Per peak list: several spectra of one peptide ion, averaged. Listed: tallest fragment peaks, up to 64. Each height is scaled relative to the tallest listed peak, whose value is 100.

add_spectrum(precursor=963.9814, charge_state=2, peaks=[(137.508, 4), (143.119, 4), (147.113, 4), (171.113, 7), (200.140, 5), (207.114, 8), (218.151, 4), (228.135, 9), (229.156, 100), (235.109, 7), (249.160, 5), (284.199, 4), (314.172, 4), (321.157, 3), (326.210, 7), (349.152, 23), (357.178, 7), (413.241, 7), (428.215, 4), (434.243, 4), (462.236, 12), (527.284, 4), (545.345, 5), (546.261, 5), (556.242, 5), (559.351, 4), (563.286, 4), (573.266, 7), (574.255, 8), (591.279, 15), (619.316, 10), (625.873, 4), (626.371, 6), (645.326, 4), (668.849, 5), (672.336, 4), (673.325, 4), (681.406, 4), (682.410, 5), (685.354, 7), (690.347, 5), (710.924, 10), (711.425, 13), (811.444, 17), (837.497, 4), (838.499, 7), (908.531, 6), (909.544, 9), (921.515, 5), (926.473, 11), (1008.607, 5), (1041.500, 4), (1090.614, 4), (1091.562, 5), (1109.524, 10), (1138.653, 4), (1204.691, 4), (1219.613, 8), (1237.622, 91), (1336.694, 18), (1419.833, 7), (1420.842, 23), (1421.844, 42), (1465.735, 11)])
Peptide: SFNLEVPVDDHERIEK - firm
PTMs: none; Elemental formula: C84H131N23O29; Backbone bonds with an ion: 10 of 15; Protein: Phosphate acetyltransferase (pta, P0A9M8); Protein positions: 345-360; Protein's organism: Escherichia coli; Order taken from the database: S1-F2, P7-V8, H11-E12, R13-E15
Fragment ions:
147.113	y1
200.140	int(NL-28)
207.114	a2
228.135	int(NL)
235.109	b2
321.157	a3
349.152	b3
357.178	int(NLE)
434.243	a4
462.236	b4
545.345	y4
563.286	a5
573.266	b5-18
574.255	b5-17
591.279	b5
619.316	y10(2+)
668.849	y11(2+)
672.336	b6-18
673.325	b6-17
690.347	b6
811.444	y6
926.473	y7
1041.500	y8
1219.613	y10-18
1237.622	y10
1336.694	y11
1465.735	y12

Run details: The specimen is from Escherichia coli. Fragmentation: HCD.